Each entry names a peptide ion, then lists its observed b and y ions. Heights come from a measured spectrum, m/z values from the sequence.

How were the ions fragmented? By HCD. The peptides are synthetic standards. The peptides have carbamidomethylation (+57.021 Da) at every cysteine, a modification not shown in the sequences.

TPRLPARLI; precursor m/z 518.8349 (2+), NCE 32
```
- 132.102   179 y1
- 199.108   45 b2
- 245.186   194 y2
- 283.176   30 b5++
- 355.209   119 b3
- 396.746   567 b7++
- 419.785   224 y7++
- 453.288   149 b8++
- 468.311   552 y8++
- 472.324   30 y4
- 569.377   999 y5
- 636.383   89 b6
- 682.461   581 y6
```

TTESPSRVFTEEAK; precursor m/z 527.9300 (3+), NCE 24
```
- 147.113   10 y1
- 203.103   200 b2
- 218.150   40 y2
- 332.145   10 b3
- 419.177   10 b4
- 577.283   10 y5
- 582.306   160 y10++
- 625.822   320 y11++
- 690.344   999 y12++
- 740.868   160 y13++
```

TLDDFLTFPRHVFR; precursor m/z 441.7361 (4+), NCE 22
```
- 175.119   10 y1
- 215.139   160 b2
- 320.184   10 y7+++
- 330.166   30 b3
- 353.866   40 y8+++
- 391.561   10 y9+++
- 406.238   250 y6++
- 440.584   80 y10+++
- 445.193   40 b4
- 478.926   30 y11+++
- 479.772   230 y7++
- 517.269   310 y12+++
- 530.296   999 y8++
- 554.963   60 y13+++
- 586.838   390 y9++
- 592.261   100 b5
- 660.372   260 y10++
- 705.345   20 b6
- 717.886   80 y11++
- 775.399   40 y12++
```